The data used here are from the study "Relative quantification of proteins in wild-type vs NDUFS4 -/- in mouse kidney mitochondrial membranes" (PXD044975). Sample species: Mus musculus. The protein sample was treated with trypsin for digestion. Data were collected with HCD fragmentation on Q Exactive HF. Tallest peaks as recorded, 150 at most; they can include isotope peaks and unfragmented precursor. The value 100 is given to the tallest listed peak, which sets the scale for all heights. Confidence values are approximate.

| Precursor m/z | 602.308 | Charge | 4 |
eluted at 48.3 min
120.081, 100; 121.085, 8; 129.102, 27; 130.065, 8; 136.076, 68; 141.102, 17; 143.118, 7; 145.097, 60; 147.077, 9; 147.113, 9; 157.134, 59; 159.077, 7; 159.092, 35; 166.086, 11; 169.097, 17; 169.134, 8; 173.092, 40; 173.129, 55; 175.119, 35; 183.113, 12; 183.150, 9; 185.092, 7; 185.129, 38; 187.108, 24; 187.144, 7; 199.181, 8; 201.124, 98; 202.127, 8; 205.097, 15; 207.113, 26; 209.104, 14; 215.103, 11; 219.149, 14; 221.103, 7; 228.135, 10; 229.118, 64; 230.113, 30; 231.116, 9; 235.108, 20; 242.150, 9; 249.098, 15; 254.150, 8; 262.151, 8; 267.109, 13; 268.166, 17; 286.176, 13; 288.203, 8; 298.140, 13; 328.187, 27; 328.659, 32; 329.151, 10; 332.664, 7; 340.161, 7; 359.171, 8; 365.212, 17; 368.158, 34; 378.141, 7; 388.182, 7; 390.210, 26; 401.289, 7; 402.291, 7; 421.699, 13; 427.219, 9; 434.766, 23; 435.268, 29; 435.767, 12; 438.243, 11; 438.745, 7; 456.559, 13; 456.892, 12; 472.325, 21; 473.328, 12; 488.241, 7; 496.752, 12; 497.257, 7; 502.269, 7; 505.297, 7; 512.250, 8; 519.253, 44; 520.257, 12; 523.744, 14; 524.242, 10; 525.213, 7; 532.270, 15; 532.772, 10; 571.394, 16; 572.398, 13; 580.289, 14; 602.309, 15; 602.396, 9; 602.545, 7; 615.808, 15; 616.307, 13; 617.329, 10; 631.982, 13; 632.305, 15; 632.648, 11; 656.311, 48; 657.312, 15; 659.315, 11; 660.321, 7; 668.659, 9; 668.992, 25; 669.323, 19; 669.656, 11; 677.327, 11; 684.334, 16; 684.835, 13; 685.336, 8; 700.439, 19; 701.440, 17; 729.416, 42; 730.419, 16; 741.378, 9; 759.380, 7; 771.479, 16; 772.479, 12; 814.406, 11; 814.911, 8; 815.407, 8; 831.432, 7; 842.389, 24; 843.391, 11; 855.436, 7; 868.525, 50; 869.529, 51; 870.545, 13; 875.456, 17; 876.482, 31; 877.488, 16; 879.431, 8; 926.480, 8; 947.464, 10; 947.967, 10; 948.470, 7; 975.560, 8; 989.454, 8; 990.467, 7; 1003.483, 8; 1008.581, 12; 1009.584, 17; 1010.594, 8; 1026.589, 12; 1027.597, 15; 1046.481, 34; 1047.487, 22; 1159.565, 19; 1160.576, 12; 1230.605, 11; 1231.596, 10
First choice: IATVQHEFLHALGFWHEQSR
Probability correct: 99%
PTMs: none | Formula: C111H160N32O29 | Share of listed intensity explained: 34% | Bond coverage: 16 of 19 | Source protein: Meprin A subunit beta (Mep1b, Q61847) | Measured neutral mass: 2405.203 Da
Annotation: 120.08 = imm(F); 121.09 = imm(F) iso1; 157.13 = a2; 159.09 = imm(W); 175.12 = y1; 185.13 = b2; 242.15 = int. ALG; 262.15 = y2; 268.17 = b3-H2O; 286.18 = b3; 328.66 = y5^2; 390.21 = y3; 421.70 = y6^2; 435.27 = int. LHAL; 456.56 = y11^3; 456.89 = y11^3 iso1; 519.25 = y4; 520.26 = y4 iso1; 523.74 = y8^2; 524.24 = y8^2 iso1; 580.29 = y9^2; 602.31 = precursor^4; 615.81 = y10^2; 616.31 = y10^2 iso1; 631.98 = y15^3; 656.31 = y5; 657.31 = y5 iso1; 684.33 = y11^2; 684.84 = y11^2 iso1; 685.34 = y11^2 iso2; 814.41 = y13^2; 814.91 = y13^2 iso1; 815.41 = y13^2 iso2; 842.39 = y6; 843.39 = y6 iso1; 926.48 = b8; 947.46 = y15^2; 947.97 = y15^2 iso1; 948.47 = y15^2 iso2; 989.45 = y7; 1046.48 = y8; 1047.49 = y8 iso1; 1159.57 = y9; 1160.58 = y9 iso1; 1230.61 = y10